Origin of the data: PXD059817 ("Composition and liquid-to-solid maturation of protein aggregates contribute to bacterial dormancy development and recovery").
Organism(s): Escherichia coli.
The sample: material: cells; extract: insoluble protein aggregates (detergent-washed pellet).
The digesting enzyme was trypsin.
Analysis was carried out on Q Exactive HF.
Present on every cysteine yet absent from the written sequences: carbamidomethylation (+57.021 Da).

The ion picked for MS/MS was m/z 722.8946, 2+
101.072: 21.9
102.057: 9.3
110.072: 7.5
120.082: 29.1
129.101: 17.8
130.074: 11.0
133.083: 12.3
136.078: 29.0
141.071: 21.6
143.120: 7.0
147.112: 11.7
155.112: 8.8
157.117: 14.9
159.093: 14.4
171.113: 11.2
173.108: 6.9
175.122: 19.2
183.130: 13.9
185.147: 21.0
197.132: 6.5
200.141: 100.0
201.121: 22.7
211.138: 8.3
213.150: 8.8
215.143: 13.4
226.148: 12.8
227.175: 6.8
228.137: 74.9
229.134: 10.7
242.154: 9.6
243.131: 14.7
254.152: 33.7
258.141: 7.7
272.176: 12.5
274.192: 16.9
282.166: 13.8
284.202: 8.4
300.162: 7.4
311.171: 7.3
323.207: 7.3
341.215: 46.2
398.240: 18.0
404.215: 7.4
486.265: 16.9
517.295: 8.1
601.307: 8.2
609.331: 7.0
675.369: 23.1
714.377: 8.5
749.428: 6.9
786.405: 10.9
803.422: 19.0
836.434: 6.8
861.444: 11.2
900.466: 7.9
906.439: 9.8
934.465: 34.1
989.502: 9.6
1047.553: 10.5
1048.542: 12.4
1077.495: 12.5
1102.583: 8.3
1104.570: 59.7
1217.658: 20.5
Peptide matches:
1. NLLGLMQGTLQEK: high, 99%
PTMs: none; Molecular formula: C62H109N17O20S; Theoretical neutral mass: 1443.7755 Da; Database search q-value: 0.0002; Species: Escherichia coli
Peaks accounted for: imm Q 101.072 | y(1)-H2O 129.101 | y(1) 147.112 | int LG 171.113 | a(2) 200.141 | int LL 227.175 | b(2) 228.137 | y(2)-H2O 258.141 | b(3)-H2O 323.207 | b(3) 341.215 | b(4) 398.240 | y(3) 404.215 | y(4) 517.295 | y(11)^2 609.331 | y(6) 675.369 | precursor-NH3^2 714.377 | y(7)-NH3 786.405 | y(7) 803.422 | y(8) 934.465 | y(9) 1047.553 | y(10) 1104.570 | y(11) 1217.658
Probable co-eluting peptide: VLQLQFIDPDVR [z=2] - y(4) 486.265 | y(7) 861.444 | y(8) 989.502 | y(9) 1102.583